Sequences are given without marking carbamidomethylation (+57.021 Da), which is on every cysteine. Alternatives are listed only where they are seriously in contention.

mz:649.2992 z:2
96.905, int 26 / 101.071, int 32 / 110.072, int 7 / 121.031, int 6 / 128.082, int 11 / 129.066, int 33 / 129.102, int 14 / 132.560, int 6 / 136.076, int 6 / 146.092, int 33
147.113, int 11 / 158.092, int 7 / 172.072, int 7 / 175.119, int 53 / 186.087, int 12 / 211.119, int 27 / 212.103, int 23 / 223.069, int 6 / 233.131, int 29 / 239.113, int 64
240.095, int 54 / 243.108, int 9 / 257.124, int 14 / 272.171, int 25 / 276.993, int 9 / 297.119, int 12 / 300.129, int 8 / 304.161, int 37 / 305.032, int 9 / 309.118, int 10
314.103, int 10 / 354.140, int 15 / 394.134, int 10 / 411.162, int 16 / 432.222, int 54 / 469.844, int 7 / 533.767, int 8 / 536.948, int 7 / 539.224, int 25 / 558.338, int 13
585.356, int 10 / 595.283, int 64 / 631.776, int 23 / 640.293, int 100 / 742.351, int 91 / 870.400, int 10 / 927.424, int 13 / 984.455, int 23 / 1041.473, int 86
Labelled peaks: y1 175.12; y2 304.16; y3 432.22; y4 595.28; y5 742.35; y6 870.40; y7 927.42; y8 984.46; y9 1041.47; b2 257.12; y1-NH3 158.09; b2-H2O 239.11; b2-NH3 240.10; b3-NH3 297.12; b4-NH3 354.14; b5-NH3 411.16; b6-NH3 539.22; a1 101.07; prec-H2O 2+ 640.29; GGG internal 172.07; QG internal 186.09; QGG internal 243.11; QGGG internal 300.13; imm. Y 136.08
What it could be:
#1 QQGGGQFYQER | 99%
Modifications: none | Calculated monoisotopic mass: 1296.5847 Da | Error: -0.7 ppm | Bonds covered: 9 of 10

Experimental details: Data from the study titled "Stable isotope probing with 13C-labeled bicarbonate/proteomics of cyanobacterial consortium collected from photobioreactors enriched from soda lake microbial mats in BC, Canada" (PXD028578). Sample details: organism: cyanobacterial consortium (Candidatus Phormidium alkaliphilum with heterotrophic bacteria); material: cell pellet; treatment: 13C-bicarbonate (2% 13C); setting: stirred photobioreactor, 16:8 h light:dark. The digest was prepared with trypsin. For these measurements the instrument was Q Exactive and fragmentation was done by HCD.